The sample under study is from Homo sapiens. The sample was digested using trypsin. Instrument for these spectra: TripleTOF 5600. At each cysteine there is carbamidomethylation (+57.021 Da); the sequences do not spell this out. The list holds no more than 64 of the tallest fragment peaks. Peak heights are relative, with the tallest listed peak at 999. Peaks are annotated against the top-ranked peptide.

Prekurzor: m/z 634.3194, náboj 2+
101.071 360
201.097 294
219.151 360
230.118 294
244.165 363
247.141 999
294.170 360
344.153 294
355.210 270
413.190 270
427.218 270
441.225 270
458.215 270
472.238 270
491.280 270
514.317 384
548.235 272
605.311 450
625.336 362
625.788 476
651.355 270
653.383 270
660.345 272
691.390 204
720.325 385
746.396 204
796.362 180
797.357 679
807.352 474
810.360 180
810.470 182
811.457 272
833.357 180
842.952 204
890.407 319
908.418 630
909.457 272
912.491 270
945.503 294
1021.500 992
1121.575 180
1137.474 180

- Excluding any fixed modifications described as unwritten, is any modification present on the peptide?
  No, there is none to report.

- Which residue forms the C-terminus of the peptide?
  Lysine, i.e. K.

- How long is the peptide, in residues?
  11 residues in total.

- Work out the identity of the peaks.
  605.311 y5, 720.325 y6 +D, 807.352 y7 +S, 908.418 y8 +T, 1021.500 y9 +I, 247.141 b2 +VF, 890.407 y8-H2O, 219.151 a2, 101.071 imm Q

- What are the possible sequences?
  VFITSDLCGQK
Certainty: 99%